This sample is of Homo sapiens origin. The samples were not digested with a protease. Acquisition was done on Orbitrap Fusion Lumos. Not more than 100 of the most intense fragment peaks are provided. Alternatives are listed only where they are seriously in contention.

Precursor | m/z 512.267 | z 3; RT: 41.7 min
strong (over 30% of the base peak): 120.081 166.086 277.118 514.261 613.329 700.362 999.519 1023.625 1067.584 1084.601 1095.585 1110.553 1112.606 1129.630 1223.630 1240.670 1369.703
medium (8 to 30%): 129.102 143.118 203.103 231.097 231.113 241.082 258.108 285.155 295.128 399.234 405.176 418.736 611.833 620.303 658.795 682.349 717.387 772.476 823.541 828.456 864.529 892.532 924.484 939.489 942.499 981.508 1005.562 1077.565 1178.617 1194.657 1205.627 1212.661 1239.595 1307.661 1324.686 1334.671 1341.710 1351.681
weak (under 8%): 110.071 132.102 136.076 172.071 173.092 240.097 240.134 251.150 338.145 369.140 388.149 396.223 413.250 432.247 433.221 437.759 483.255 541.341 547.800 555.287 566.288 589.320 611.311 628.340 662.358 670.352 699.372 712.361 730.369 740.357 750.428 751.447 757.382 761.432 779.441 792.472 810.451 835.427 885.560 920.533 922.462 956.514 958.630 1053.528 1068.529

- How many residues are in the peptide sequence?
  Number of residues: 13.

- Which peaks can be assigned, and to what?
  166.086 y1+ | 295.128 y2+ | 835.427 y7+ | 922.462 y8+ | 399.234 b3+ | 514.261 b4+ | 613.329 b5+ | 700.362 b6+ | 828.456 b7+ | 942.499 b8+ | 999.519 b9+ | 1112.606 b10+ | 1240.670 b11+ | 1369.703 b12+ | 277.118 y2-H2O+ | 405.176 y3-H2O+ | 682.349 b6-H2O+ | 810.451 b7-H2O+ | 924.484 b8-H2O+ | 981.508 b9-H2O+ | 1095.585 b10-NH3+ | 547.800 b10-H2O++ | 1223.630 b11-NH3+ | 611.833 b11-H2O++ | 1212.661 a11+ | 1341.710 a12+ | 172.071 int. NG | 240.097 int. QE-H2O | 258.108 int. QE | 285.155 int. NGI | 413.250 int. KNGI | 120.081 imm F

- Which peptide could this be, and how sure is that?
  RELDVSKNGIQEF
Probability: 99%

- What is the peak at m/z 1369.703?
  That's b12+ at m/z 1369.703, in other words the first 12 residues (RELDVSKNGIQE), charge 1+.

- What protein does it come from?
  Erbin (ERBIN, Q96RT1), residues 95 to 107.